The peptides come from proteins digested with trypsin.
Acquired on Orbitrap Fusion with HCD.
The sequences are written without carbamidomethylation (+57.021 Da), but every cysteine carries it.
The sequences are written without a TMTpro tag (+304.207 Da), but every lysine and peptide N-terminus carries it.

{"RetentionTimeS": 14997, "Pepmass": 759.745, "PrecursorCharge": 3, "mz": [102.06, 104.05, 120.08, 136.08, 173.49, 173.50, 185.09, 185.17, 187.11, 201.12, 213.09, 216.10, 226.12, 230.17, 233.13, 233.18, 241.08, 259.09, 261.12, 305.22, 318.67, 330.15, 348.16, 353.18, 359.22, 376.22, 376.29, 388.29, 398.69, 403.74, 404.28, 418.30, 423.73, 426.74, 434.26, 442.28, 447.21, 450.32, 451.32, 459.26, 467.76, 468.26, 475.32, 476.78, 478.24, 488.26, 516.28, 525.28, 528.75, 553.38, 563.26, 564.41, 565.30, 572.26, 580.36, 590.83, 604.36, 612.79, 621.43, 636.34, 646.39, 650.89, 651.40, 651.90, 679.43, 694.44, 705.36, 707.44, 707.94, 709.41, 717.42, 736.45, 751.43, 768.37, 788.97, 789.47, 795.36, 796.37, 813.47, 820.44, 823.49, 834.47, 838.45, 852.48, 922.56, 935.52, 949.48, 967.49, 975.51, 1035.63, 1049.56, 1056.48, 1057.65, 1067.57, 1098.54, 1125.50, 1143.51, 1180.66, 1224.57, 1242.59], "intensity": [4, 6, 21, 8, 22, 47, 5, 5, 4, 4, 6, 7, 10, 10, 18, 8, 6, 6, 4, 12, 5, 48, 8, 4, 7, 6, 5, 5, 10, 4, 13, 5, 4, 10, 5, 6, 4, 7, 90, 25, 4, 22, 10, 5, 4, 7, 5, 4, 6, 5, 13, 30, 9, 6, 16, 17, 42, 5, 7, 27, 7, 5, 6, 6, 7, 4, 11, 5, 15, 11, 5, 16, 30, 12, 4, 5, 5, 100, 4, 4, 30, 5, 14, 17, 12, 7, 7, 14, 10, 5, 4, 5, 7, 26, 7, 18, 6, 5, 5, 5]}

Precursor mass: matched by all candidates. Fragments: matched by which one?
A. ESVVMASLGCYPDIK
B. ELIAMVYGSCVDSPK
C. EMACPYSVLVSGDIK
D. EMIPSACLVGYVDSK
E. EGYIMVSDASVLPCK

Candidate C, EMACPYSVLVSGDIK.

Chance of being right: 99%
Assigned peaks:
| m/z | ion |
|---|---|
| 451.32 | y(1) |
| 564.41 | y(2) |
| 679.43 | y(3) |
| 736.45 | y(4) |
| 823.49 | y(5) |
| 922.56 | y(6) |
| 1035.63 | y(7) |
| 434.26 | b(1) |
| 565.30 | b(2) |
| 636.34 | b(3) |
| 796.37 | b(4) |
| 1056.48 | b(6) |
| 1242.59 | b(8) |
| 1125.50 | b(7)-H2O |
| 1224.57 | b(8)-H2O |
| 768.37 | a(4) |
| 330.15 | int. PYS-H2O |
| 348.16 | int. PYS |
| 102.06 | imm. E |
| 104.05 | imm. M |
| 136.08 | imm. Y |
| 305.22 | intact tag |
Likely co-fragmented peptide: VAEFTTNLMEEEEK [z=3] - b(2) 475.32, y(2) 580.36, b(3) 604.36, y(3) 709.41, b(4) 751.43, y(4) 838.45, b(5) 852.48, y(5) 967.49, b(7) 1067.57, y(6) 1098.54, b(8) 1180.66